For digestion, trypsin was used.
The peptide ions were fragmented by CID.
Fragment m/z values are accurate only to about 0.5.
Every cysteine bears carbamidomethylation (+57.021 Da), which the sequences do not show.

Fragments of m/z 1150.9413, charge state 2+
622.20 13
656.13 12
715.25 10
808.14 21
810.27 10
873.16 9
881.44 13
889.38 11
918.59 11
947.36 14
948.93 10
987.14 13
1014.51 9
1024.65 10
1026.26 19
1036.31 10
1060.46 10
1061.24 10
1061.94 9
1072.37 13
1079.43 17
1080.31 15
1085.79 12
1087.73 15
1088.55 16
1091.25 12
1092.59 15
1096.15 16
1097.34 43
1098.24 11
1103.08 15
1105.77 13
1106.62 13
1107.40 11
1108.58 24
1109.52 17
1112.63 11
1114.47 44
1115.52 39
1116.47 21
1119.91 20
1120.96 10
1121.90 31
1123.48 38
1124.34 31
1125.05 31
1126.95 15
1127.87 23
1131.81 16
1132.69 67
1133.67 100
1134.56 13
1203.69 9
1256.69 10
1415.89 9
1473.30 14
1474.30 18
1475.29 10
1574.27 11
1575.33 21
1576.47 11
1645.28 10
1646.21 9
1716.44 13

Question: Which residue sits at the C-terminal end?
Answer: Residue: arginine (R).

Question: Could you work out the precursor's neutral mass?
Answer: 2299.868 Da, obtained as 2 × (m/z − 1.00728).

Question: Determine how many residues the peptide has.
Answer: The peptide has 21 residues.

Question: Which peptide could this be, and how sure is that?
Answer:
- MPVAGEAATGCDDSMWCGDDR (firm)

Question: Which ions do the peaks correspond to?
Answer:
- 622.20: y5
- 656.13: b7
- 808.14: y6
- 810.27: b9-H2O
- 1026.26: y8
- 1123.48: y9-H2O
- 1124.34: y9-H2O 13C
- 1473.30: y12
- 1716.44: y15

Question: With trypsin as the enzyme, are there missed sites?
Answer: Missed sites: 0.